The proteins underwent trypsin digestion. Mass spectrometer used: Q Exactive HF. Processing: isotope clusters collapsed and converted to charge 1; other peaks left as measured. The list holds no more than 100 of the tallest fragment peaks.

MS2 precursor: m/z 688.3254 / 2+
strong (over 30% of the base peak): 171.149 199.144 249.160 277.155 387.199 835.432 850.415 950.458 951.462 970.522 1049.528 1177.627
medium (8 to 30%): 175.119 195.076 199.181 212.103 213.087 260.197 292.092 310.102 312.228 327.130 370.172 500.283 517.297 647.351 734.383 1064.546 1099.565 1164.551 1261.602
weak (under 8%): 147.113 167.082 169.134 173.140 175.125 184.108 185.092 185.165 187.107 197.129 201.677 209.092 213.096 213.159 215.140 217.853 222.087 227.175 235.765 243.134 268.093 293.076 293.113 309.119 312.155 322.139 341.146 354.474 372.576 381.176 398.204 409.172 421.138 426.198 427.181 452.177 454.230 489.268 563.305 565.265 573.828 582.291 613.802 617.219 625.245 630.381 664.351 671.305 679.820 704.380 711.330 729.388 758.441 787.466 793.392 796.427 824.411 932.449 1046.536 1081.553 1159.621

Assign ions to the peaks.
y1+	175.119
a2+	184.108
b2-NH3+	195.076
b2+	212.103
b3-H2O+	309.119
b3-NH3+	310.102
internal PDV	312.155
b3+	327.130
y3-NH3+	370.172
y3+	387.199
a4+	398.204
b4-NH3+	409.172
b4+	426.198
internal PDVD	427.181
y4+	500.283
b6-NH3+	625.245
y5+	647.351
precursor-NH3++	679.820
y6+	734.383
y7+	835.432
y8-H2O+	932.449
y8+	950.458
y9+	1049.528
y10+	1164.551
y11+	1261.602

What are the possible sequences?
NPDVDTSFLPDR
Match confidence: 99%